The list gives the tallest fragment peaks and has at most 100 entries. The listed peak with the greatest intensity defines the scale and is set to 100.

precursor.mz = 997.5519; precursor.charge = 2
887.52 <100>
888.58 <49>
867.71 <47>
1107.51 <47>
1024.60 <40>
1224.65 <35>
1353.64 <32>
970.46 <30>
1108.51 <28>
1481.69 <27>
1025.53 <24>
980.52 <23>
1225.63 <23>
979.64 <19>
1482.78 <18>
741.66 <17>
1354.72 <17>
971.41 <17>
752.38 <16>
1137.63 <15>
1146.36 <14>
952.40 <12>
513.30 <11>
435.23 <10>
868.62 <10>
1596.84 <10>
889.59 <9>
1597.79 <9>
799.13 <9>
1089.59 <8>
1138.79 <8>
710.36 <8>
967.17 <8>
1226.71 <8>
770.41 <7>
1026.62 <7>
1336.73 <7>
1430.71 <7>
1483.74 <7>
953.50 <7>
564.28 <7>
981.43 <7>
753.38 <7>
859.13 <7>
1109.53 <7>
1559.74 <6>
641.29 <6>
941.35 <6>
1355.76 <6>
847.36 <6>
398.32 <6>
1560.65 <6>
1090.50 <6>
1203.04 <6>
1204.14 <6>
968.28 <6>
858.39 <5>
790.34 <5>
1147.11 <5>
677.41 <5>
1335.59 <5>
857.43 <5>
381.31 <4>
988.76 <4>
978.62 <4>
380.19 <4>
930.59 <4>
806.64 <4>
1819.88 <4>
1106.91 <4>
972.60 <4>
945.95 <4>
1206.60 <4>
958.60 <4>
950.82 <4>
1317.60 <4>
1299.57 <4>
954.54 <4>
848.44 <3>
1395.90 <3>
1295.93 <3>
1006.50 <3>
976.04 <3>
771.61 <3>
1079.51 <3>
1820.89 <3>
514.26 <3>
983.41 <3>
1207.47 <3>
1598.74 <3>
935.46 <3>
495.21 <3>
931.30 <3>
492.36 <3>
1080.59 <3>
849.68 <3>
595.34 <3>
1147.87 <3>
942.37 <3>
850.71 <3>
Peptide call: LFHDKESLHPLLEFLR (99%)
Modifications: none
Molecular formula: C94H144N24O24
Matched intensity: 71%
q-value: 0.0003
Precursor neutral mass: 1993.089 Da
Order not fixed by the main ion series: L1-F2, P10-L11, F14-L15
Peak labels: 435.23 [y3], 564.28 [y4], 887.52 [y7], 1024.60 [y8], 1137.63 [y9], 1224.65 [y10], 1353.64 [y11], 1481.69 [y12], 741.66 [y12^2], 1596.84 [y13], 799.13 [y13^2], 867.71 [y14^2], 398.32 [b3], 513.30 [b4], 641.29 [b5], 770.41 [b6], 857.43 [b7], 970.46 [b8], 1107.51 [b9], 1317.60 [b11], 1430.71 [b12], 1559.74 [b13], 1819.88 [b15], 1006.50 [y8-H2O], 1206.60 [y10-H2O], 1336.73 [y11-NH3], 380.19 [b3-H2O], 495.21 [b4-H2O], 752.38 [b6-H2O], 952.40 [b8-H2O], 1089.59 [b9-H2O], 1299.57 [b11-H2O], 1079.51 [a9], 514.26 [b4 isotope], 771.61 [b6 isotope], 888.58 [y7 isotope], 971.41 [b8 isotope], 1025.53 [y8 isotope], 1108.51 [b9 isotope], 1138.79 [y9 isotope], 1207.47 [y10-H2O isotope], 1225.63 [y10 isotope], 1354.72 [y11 isotope], 1482.78 [y12 isotope], 1560.65 [b13 isotope], 1597.79 [y13 isotope], 1820.89 [b15 isotope]

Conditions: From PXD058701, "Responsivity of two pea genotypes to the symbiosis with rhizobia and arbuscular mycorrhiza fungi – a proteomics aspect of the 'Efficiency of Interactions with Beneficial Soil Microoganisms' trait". The sample was sourced from Lathyrus oleraceus. Experimental condition: strain: k-3358 (low responsive); material: root; treatment: non-inoculated control; time: 4 weeks growth; medium: non-sterile soil. Peptides were produced with trypsin as the protease. Mass spectrometer: LTQ Orbitrap. Fragmentation method: CID. Fragment tolerance: 0.5 m/z.